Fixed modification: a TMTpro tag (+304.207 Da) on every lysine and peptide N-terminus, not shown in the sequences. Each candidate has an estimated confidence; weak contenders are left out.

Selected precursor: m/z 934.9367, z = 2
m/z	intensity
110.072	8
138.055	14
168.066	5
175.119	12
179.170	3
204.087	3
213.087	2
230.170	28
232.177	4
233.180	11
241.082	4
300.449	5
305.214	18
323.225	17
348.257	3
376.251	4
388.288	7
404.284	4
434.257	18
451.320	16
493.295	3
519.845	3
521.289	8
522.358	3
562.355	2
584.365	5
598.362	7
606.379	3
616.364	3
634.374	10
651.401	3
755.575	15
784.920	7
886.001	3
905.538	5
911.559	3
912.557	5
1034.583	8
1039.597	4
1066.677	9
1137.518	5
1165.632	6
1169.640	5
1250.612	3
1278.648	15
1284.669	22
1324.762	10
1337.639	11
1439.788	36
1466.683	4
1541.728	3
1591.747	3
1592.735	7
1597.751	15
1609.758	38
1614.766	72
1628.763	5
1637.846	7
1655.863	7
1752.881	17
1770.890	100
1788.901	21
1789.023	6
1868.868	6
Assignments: b1 +E = 434.257, b2 +S = 521.289, b3 +L = 634.374, b4 +K = 1066.677, b5++ +E = 598.362, b6 +E = 1324.762, b7 +D = 1439.788, b8++ +E = 784.920, y7-H3PO4 = 1137.518, y8-H3PO4 = 1250.612, y9-H3PO4 = 1337.639, b3-H2O = 616.364, b9-H3PO4 = 1637.846, a2 = 493.295, a3 = 606.379, precursor = 1868.868, tag ion = 305.214
First choice: ESLKEEDES(ph)D
ID confidence: almost certain, 99%
Theoretical neutral mass: 1867.8585 Da | Precursor error: +0.2 ppm | Share of listed intensity explained: 23% | Protein: Proteasome subunit alpha type-3 (PSMA3, P25788) | Precursor neutral mass: 1867.859 Da | Peptide ends: one end was not made by the enzyme | Stretches of unproven order: S9-D10

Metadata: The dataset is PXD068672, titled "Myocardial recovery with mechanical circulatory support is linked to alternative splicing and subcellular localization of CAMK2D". Source organism: Homo sapiens. Sample conditions: material: left ventricular myocardium. Peptides were produced with trypsin as the protease. Data were collected on Q Exactive HF-X. Charge deconvolution was applied to those fragments whose charge was readable.